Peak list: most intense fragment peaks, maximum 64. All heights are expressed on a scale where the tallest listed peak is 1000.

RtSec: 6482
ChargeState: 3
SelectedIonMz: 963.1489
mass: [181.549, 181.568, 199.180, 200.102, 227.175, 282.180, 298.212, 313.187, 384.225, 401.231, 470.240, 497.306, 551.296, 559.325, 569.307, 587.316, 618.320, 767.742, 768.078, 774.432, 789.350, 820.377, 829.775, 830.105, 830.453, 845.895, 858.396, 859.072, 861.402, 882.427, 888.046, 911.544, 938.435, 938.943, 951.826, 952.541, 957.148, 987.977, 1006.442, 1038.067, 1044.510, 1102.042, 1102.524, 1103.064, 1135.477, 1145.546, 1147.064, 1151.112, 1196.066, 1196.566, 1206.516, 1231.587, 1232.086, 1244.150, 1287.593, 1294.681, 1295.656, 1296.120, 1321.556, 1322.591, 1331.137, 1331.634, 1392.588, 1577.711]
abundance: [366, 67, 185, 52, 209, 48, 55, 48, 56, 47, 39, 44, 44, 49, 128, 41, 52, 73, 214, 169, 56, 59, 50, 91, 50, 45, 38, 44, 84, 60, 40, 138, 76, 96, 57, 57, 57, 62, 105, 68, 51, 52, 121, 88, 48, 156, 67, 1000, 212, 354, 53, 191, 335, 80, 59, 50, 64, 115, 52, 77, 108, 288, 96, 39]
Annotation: y5 618.320, y7 820.377, y9 1006.442, y10 1135.477, y11 1206.516, y12 1321.556, y13 1392.588, y14 1577.711, y14²⁺ 789.350, y15²⁺ 845.895, y17²⁺ 938.435, y18²⁺ 987.977, y19²⁺ 1044.510, y20²⁺ 1102.042, y21²⁺ 1145.546, y22²⁺ 1196.066, y23²⁺ 1231.587, y25²⁺ 1331.137, b2 227.175, b3 298.212, b5 497.306, a2 199.180, precursor-H2O³⁺ 957.148, int(LAQ) 313.187, int(LAQA) 384.225, y17²⁺ iso1 938.943, y22²⁺ iso1 1196.566, y23²⁺ iso1 1232.086, y25²⁺ iso1 1331.634
Possible identities:
  ILAQATSDLVNAIK[+57.0215]ADAEGESDLENSR (0.90)
Mods: carbamidomethylation on K14
Chemical formula: C119H199N35O48
Calculated monoisotopic mass: 2886.4207 Da
Explained intensity: 46%
Cleavages seen: 18 of 26
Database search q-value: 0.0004
Neutral mass: 2886.425 Da

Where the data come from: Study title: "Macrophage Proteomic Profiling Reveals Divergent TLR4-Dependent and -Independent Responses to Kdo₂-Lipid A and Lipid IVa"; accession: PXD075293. Sampled organism(s): Mus musculus. Experimental condition: strain: immortalized bone-marrow-derived macrophages (iBMDM); material: cells; genotype: wild type; treatment: Pam3CSK4 priming then transfected Kdo2-lipid A (double stimulation); time: 6 h priming then 24 h transfection. Digestion protease: trypsin. Tandem mass spectra were obtained on LTQ Orbitrap Elite by means of HCD fragmentation.